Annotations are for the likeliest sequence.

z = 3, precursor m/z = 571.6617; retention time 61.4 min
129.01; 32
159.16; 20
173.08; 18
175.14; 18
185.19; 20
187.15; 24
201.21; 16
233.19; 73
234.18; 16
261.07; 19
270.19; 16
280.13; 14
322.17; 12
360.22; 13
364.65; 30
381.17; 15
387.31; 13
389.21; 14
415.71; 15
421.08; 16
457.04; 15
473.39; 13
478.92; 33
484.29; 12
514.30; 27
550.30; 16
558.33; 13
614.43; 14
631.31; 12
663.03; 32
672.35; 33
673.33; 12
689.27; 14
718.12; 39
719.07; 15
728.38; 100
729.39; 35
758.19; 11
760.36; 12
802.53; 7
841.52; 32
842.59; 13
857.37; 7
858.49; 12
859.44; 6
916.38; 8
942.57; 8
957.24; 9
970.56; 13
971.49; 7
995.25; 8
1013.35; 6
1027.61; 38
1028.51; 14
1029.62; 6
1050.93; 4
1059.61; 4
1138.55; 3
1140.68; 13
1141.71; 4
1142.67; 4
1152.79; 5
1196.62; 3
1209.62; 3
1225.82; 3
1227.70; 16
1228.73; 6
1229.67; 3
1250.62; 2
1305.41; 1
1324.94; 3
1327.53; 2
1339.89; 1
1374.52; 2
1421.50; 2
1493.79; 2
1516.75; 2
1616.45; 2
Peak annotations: y1 175.14, y3 360.22, y4 473.39, y6 631.31, y7 728.38, y7^2 364.65, y8 841.52, y8^2 421.08, y9 970.56, y10 1027.61, y10^2 514.30, y11 1140.68, y11^3 381.17, y12 1227.70, y12^2 614.43, y13 1324.94, y13^2 663.03, b2 261.07, b3 389.21, y12-18 1209.62, y14-18^2 718.12, b9-18^2 484.29, a2 233.19, y7+i 729.39, y8+i 842.59, y9+i 971.49, y10+i 1028.51, y11+i 1141.71, y12+i 1228.73
Leading candidate: FIQPSIGELPSALKGR (almost certain)
Chemical formula: C78H129N21O22
Calculated monoisotopic mass: 1711.9621 Da
Explained intensity: 56%
Bonds covered: 12 of 15
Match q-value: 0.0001

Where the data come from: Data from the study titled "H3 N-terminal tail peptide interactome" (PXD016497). Organism of origin: Xenopus laevis. Proteolytic enzyme: trypsin. The measurements used Orbitrap Fusion as the mass spectrometer and HCD for fragmentation. Fragment masses are of low resolution, good to about 0.5 m/z.